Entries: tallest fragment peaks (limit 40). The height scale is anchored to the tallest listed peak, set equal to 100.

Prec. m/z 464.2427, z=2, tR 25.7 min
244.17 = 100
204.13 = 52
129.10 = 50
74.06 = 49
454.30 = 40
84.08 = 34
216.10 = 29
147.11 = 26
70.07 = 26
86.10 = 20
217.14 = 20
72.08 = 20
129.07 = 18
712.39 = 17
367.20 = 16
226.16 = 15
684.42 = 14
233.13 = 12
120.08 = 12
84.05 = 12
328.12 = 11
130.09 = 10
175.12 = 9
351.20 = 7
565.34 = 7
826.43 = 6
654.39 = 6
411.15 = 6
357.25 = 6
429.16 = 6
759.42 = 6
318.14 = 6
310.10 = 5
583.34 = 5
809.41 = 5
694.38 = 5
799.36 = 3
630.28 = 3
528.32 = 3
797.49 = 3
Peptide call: TNEEPLPK
How sure: 0.99
Precursor mass error: -0.1 ppm | Share of listed intensity explained: 68% | Bonds covered: 7 of 7 | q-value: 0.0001 | Source protein: Pre-mRNA-splicing regulator WTAP (Wtap, Q9ER69) | Residues: 2-9 | Neutral mass: 926.471 Da | Residues whose order the peaks leave open: none
Fragment annotation:
mz,ion
70.07,Imm-P
74.06,a1
84.05,Imm-E-H2O
84.08,Imm-K-NH3
86.10,Imm-L/I
129.10,y1-H2O
130.09,y1-NH3
147.11,y1
216.10,b2
226.16,y2-H2O
244.17,y2
328.12,b3-NH3
357.25,y3
454.30,y4
565.34,y5-H2O
583.34,y5
694.38,y6-H2O
712.39,y6
809.41,y7-NH3
826.43,y7

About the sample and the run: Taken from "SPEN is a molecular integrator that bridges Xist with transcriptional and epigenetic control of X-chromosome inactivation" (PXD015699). In terms of species, the sample is from Mus musculus. Conditions of this sample: material: nuclear extract; extract: GFP-trap immunoprecipitate. Cleaved with trypsin. Mass spectrometer Q Exactive HF-X, fragmentation HCD.